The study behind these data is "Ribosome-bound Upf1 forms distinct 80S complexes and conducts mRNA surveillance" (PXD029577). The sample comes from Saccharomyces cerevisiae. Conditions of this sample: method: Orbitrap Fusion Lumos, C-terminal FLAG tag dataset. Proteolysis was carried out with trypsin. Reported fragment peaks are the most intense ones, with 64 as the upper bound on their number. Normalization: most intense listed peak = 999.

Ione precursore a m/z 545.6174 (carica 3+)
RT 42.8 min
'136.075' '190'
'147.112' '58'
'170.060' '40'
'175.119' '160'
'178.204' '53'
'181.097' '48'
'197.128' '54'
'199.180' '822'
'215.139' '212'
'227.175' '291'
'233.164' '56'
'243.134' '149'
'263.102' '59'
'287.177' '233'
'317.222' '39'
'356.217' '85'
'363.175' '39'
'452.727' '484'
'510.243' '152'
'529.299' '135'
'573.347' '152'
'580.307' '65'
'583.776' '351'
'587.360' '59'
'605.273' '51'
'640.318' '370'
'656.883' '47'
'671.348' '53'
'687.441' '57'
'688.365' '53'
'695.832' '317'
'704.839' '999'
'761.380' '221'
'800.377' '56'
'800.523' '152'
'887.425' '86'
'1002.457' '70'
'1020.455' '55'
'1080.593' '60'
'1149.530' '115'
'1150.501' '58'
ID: LLELFDSEDIRER
Estimated confidence: 99%
Mods: none
Formula: C71H115N19O25
Monoisotopic mass: 1633.8312 Da
Precursor error: -0.5 ppm
Explained intensity: 77%
Bond coverage: 8 of 12
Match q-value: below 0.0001
Measured neutral mass: 1633.830 Da
Peak assignments:
704.839	y11++
199.180	a2+
452.727	y7++
640.318	y10++
583.776	y9++
695.832	y11-H2O++
227.175	b2+
287.177	y4++
761.380	y12++
215.139	int LE-CO
175.119	y1+
510.243	y8++
573.347	y4+
243.134	int LE
887.425	y7-NH3+
356.217	b3+
1002.457	y8-NH3+
263.102	int FD
671.348	y5-NH3+